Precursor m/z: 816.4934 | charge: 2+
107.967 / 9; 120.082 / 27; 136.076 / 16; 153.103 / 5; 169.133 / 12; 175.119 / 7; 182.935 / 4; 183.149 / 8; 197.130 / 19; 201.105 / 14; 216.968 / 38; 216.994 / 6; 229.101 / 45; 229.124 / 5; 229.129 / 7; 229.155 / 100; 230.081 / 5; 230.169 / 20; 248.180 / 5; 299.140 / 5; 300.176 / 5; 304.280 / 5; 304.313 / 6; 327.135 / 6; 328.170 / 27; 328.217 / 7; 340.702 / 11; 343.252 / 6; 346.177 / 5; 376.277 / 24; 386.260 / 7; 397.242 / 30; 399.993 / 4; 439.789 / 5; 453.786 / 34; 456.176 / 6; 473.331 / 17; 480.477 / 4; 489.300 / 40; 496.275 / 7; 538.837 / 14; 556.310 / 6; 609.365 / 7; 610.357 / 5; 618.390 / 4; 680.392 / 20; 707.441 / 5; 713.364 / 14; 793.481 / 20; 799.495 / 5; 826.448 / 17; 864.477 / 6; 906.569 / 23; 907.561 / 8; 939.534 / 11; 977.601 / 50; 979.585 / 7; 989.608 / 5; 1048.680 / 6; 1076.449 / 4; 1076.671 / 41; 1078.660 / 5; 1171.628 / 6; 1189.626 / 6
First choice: (+229.16)-EHLALLAVPMVPL
How sure: secure
Modified residues: a TMT 6/10/11-plex tag on the N-terminus
Precursor error: +2.4 ppm
Bonds covered: 9 of 12
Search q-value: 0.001
From protein: Acetyl-coenzyme A transporter 1 (Slc33a1, Q6AYY8)
Residues: 344-356
Residues the ladder does not order: E1-H2, P9-M10, P12-L13
Identified fragments: 229.155: y2 +PL, 328.217: y3 +V, 556.310: y5 +PM, 496.275: b2 +(+229.16)-EH, 609.365: b3 +L, 680.392: b4 +A, 793.481: b5 +L, 906.569: b6 +L, 453.786: b6(2+), 977.601: b7 +A, 489.300: b7(2+), 1076.671: b8 +V, 538.837: b8(2+), 1048.680: a8, 169.133: internal VP-CO, 197.130: internal VP, 201.105: internal PM-CO, 229.101: internal PM, 328.170: internal VPM, 230.169: tag ion

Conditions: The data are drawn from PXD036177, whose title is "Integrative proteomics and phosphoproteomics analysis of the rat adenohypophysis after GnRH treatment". The sample material stems from Rattus norvegicus. Experimental condition: material: adenohypophysis; multiplexed conditions: negative control and GnRH (gonadorelin) treated. The enzyme used for digestion was trypsin. Tandem mass spectra were obtained on Q Exactive HF by means of HCD fragmentation.